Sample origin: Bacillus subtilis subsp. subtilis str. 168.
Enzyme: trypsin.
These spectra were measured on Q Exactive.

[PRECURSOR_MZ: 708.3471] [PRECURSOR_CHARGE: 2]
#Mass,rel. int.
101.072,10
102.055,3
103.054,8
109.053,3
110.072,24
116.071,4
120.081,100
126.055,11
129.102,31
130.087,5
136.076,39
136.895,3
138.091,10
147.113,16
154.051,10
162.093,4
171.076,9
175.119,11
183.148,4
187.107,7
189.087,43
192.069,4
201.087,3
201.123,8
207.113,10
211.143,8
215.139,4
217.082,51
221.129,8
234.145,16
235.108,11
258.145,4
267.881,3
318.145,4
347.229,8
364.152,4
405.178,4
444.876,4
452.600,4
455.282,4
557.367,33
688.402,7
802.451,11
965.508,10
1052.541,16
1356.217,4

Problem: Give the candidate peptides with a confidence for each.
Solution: SEFSYNMPLLSK
Conf.: confident, 99%

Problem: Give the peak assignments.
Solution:
120.081  immonium F
217.082  b2
189.087  a2
136.076  immonium Y
557.367  y5
129.102  y1-H2O
1052.541  y9
147.113  y1
234.145  y2
802.451  y7
235.108  int. FS
207.113  int. FS-CO
965.508  y8
211.143  int. PL
347.229  y3
201.123  int. LS
688.402  y6
130.087  y1-NH3
183.148  int. PL-CO
364.152  b3
102.055  immonium E

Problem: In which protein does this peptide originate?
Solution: Glutamine--fructose-6-phosphate aminotransferase [isomerizing] (glmS, P0CI73), residues 326 to 337.

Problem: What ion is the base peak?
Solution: The peak at m/z 120.081 comes from immonium F, that is, the immonium ion of phenylalanine.